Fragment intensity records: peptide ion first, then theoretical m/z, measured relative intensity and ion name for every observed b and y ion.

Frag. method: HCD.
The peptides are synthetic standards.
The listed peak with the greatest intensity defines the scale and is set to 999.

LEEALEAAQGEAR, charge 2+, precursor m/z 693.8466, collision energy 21
175.1190 64 y1
243.1339 405 b2
246.1561 161 y2
372.1765 237 b3
375.1987 57 y3
432.2201 454 y4
443.2137 438 b4
472.7434 18 y9^2
508.2620 5 y10^2
556.2977 422 b5
560.2787 394 y5
572.7833 258 y11^2
631.3158 630 y6
637.3046 79 y12^2
685.3403 656 b6
702.3529 835 y7
756.3774 294 b7
827.4146 225 b8
831.3955 999 y8
944.4796 415 y9
955.4731 176 b9
1012.4946 37 b10
1015.5167 232 y10
1141.5371 75 b11
1144.5593 239 y11
1212.5742 35 b12
1273.6019 6 y12

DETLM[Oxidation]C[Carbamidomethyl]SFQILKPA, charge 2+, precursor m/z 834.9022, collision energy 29
187.1077 999 y2
245.0768 151 b2
315.2027 388 y3
346.1245 186 b3
428.2867 74 y4
459.2086 37 b4
541.3708 31 y5
606.2440 35 b5

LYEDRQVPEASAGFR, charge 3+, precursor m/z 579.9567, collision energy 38
175.1190 999 y1
322.1874 134 y2
379.2088 222 y3
417.7089 75 y8^2
450.2459 95 y4
537.2780 231 y5
608.3151 422 y6
609.3229 204 y11^2
666.8364 160 y12^2
677.3253 107 b5
731.3577 349 y13^2
737.3577 351 y7
805.3839 296 b6
812.8893 226 y14^2
834.4105 689 y8
904.4523 252 b7
1061.5375 131 y10

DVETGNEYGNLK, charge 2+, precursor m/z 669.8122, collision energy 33
147.1128 373 y1
215.1026 999 b2
260.1969 101 y2
344.1452 293 b3
374.2398 130 y3
431.2613 562 y4
445.1929 84 b4
498.2433 68 y9^2
594.3246 553 y5
723.3672 211 y6
837.4101 225 y7
894.4316 729 y8
995.4792 729 y9
1124.5219 424 y10

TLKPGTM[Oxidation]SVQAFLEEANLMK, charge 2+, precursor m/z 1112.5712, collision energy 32
147.1128 115 y1
278.1533 197 y2
391.2374 136 y3
505.2803 154 y4
576.3174 110 y5
705.3600 80 y6
834.4026 133 y7
941.4579 999 y17^2
947.4866 170 y8
973.9982 113 b18^2
1005.5054 360 y18^2
1094.5551 184 y9
1130.5874 65 b11
1165.5922 175 y10
1293.6508 245 y11
1479.7512 128 y13
1881.9084 202 y17

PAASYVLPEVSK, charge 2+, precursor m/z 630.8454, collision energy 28
147.1128 235 y1
169.0972 475 b2
234.1448 101 y2
240.1343 378 b3
327.1663 180 b4
333.2133 41 y3
490.2296 126 b5
559.3086 999 y5
589.2980 187 b6
672.3926 254 y6
702.3821 205 b7
771.4611 209 y7
934.5244 130 y8
1021.5565 208 y9
1092.5935 294 y10
1163.6306 108 y11

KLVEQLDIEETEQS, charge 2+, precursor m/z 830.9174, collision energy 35
106.0499 153 y1
234.1084 526 y2
242.1863 90 b2
341.2547 247 b3
470.2791 357 b8^2
598.3559 279 b5
711.4399 406 b6
826.4669 999 b7
939.5510 567 b8
1068.5935 504 b9
1197.6361 271 b10
1298.6838 112 b11

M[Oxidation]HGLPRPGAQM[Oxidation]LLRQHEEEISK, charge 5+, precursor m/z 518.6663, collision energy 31
147.1128 999 y1
234.1448 737 y2
285.1016 492 b2
342.1230 97 b3
347.2289 227 y3
354.6841 179 b6^2
455.2071 146 b4
461.2527 70 y11^3
467.2398 215 b9^2
476.2715 419 y4
510.2645 400 y12^3
531.2691 554 b10^2
573.6362 123 b15^3
578.2913 138 y9^2
604.7868 114 b11^2
605.3141 558 y5
619.3225 585 b16^3
627.9877 272 y16^3
634.8333 382 y10^2
691.3754 627 y11^2
705.3510 134 b18^3
712.3724 595 y18^3
734.3567 338 y6
748.3651 271 b19^3

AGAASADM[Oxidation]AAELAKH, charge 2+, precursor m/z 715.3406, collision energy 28
129.0659 74 b2
156.0768 999 y1
200.1030 638 b3
271.1401 334 b4
284.1717 262 y2
355.2088 265 y3
358.1721 197 b5
429.2092 99 b6
443.7262 21 y8^2
468.2929 218 y4
501.2397 56 y9^2
536.7582 95 y10^2
544.2361 138 b7
580.2742 461 y11^2
597.3355 176 y5
615.7928 478 y12^2
651.3113 267 y13^2
668.3726 211 y6
679.8221 183 y14^2
691.2715 56 b8
739.4097 178 y7
762.3087 82 b9
833.3458 62 b10
886.4451 175 y8
962.3884 86 b11
1001.4720 340 y9
1072.5092 309 y10
1075.4724 95 b12
1146.5095 87 b13
1159.5413 388 y11
1230.5784 52 y12
1274.6045 49 b14
1301.6155 7 y13

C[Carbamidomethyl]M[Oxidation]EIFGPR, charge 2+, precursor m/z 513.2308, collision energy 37
175.1190 687 y1
272.1717 82 y2
308.0733 256 b2
329.1932 476 y3
437.1159 195 b3
476.2616 770 y4
589.3456 510 y5
718.3882 999 y6

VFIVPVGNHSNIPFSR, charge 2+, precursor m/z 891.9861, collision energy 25
175.1190 27 y1
247.1441 346 b2
360.2282 714 b3
409.2194 17 y3
459.2966 150 b4
506.2722 233 y4
556.3494 25 b5
564.7809 17 y10^2
614.3151 15 y11^2
655.4178 18 b6
662.8415 889 y12^2
712.3757 245 y13^2
733.3992 14 y6
768.9177 125 y14^2
820.4312 65 y7
842.4519 38 y15^2
957.4901 43 y8
963.5411 27 b9
1071.5330 16 y9
1128.5544 82 y10
1227.6229 32 y11
1277.7001 117 b12
1324.6757 999 y12
1374.7528 15 b13
1423.7440 52 y13